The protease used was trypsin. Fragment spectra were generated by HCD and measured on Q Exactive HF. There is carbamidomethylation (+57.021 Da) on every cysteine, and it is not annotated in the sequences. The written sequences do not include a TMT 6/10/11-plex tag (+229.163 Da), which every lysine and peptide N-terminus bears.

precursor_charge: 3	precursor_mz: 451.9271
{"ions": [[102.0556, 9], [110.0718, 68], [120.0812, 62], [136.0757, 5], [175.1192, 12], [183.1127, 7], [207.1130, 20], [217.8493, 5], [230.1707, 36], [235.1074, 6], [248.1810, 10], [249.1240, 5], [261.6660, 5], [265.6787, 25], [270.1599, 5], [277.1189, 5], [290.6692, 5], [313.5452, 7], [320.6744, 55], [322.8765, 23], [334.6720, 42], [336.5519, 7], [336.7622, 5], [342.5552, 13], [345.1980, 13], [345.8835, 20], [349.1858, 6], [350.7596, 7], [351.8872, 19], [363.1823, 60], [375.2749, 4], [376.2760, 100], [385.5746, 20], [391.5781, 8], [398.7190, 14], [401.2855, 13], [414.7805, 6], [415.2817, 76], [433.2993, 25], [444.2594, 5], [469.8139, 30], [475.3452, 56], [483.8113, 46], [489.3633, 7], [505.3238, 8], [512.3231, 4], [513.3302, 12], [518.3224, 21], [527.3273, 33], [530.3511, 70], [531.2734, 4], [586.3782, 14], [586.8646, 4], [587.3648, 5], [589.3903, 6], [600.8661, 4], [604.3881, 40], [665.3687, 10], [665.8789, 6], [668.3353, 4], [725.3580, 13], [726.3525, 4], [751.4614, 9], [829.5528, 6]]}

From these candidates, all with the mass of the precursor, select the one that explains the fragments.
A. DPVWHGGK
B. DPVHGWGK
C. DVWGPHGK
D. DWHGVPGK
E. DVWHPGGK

Choice D (DWHGVPGK). Matched b and y ions: 3 for A, 3 for B, 4 for C, 10 for D and 5 for E.

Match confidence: almost certain
Annotated peaks:
376.2760,y1
433.2993,y2
530.3511,y3
265.6787,y3^2+
345.1980,b1
531.2734,b2
668.3353,b3
334.6720,b3^2+
725.3580,b4
363.1823,b4^2+
110.0718,imm H
230.1707,whole tag